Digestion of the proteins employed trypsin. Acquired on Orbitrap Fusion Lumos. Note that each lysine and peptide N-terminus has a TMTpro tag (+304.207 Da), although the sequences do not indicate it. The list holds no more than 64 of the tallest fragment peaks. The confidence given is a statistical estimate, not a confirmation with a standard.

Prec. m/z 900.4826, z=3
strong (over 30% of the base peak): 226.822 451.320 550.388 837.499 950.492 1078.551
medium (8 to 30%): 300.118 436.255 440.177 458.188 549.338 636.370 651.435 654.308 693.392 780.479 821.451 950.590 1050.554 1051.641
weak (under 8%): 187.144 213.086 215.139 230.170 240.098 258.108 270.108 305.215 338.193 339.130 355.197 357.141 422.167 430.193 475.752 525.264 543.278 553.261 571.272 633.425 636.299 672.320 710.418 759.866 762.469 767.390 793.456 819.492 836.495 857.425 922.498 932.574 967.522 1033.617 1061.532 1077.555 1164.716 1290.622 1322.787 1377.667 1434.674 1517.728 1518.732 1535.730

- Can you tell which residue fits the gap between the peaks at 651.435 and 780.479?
  That is a gap of 129.044, so it matches glutamate (E) (residue mass 129.043).

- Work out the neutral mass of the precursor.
  It is 2698.426 Da, since (m/z − 1.00728) × 3 gives that value.

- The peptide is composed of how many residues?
  20 amino acid residues.

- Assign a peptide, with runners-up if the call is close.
  MISGQEQPDSGTITLGETVK - firm, 99%

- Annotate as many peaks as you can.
  187.144 -> internal TI-CO; 213.086 -> internal PD; 215.139 -> internal TI; 240.098 -> internal QE-H2O; 258.108 -> internal QE; 300.118 -> internal PDS; 305.215 -> cleaved tag; 357.141 -> internal PDSG; 436.255 -> b1; 451.320 -> y1; 458.188 -> internal PDSGT; 549.338 -> b2; 550.388 -> y2; 571.272 -> internal PDSGTI; 633.425 -> y3-H2O; 636.370 -> b3; 651.435 -> y3; 693.392 -> b4; 762.469 -> y4-H2O; 780.479 -> y4; 793.456 -> a5; 819.492 -> y5-H2O; 821.451 -> b5; 837.499 -> y5; 922.498 -> a6; 932.574 -> y6-H2O; 950.492 -> b6; 950.590 -> y6; 1033.617 -> y7-H2O; 1050.554 -> a7; 1051.641 -> y7; 1061.532 -> b7-NH3; 1078.551 -> b7; 1164.716 -> y8; 1290.622 -> b9; 1322.787 -> y10; 1377.667 -> b10; 1434.674 -> b11; 1517.728 -> b12-H2O; 1518.732 -> b12-H2O M+1; 1535.730 -> b12

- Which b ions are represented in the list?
  b1, b2, b3, b4, b5, b6, b7, b9, b10, b11 and b12.

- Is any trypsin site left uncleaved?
  No.

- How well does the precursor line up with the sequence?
  Calculated m/z: 900.4854; error: -3.1 ppm.

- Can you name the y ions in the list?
  y1, y2, y3, y4, y5, y6, y7, y8 and y10.